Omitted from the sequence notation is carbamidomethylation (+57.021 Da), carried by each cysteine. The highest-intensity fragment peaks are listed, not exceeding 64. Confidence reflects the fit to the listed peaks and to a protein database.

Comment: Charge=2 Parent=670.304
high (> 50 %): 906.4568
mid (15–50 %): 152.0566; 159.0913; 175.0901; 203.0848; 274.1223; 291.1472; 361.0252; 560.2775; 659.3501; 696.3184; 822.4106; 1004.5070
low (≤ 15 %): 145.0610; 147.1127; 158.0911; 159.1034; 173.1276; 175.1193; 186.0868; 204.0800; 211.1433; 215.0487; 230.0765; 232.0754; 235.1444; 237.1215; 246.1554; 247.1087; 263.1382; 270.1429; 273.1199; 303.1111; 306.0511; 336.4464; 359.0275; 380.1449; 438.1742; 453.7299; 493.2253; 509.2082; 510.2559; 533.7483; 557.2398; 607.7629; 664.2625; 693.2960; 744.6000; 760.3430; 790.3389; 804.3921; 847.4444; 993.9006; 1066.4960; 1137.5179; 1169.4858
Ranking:
* MAACPIGETFDK [confident]
Modifications: only the fixed ones; Calculated mass: 1338.5948 Da; Matched intensity: 43%; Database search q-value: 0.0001; Organism: Caenorhabditis elegans; Precursor neutral mass: 1338.593 Da
Fragment ions: y1 = 147.1127 | a2 = 175.0901 | b2 = 203.0848 | int AC-CO = 204.0800 | int PI = 211.1433 | int AC = 232.0754 | b3 = 274.1223 | int AAC = 303.1111 | y8++ = 453.7299 | y4-NH3 = 493.2253 | y4 = 510.2559 | y9++ = 533.7483 | y6 = 696.3184 | y8 = 906.4568 | y9 = 1066.4960 | y10 = 1137.5179

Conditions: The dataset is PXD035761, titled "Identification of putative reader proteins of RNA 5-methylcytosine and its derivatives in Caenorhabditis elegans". The sample originates from Caenorhabditis elegans. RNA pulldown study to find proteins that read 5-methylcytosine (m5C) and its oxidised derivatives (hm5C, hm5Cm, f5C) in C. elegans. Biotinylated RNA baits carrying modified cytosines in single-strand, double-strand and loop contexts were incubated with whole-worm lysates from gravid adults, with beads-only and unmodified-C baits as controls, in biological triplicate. Digestion was done with trypsin. Data were collected on Q Exactive. Fragment m/z values are singly charged equivalents where a charge could be assigned, and as recorded otherwise.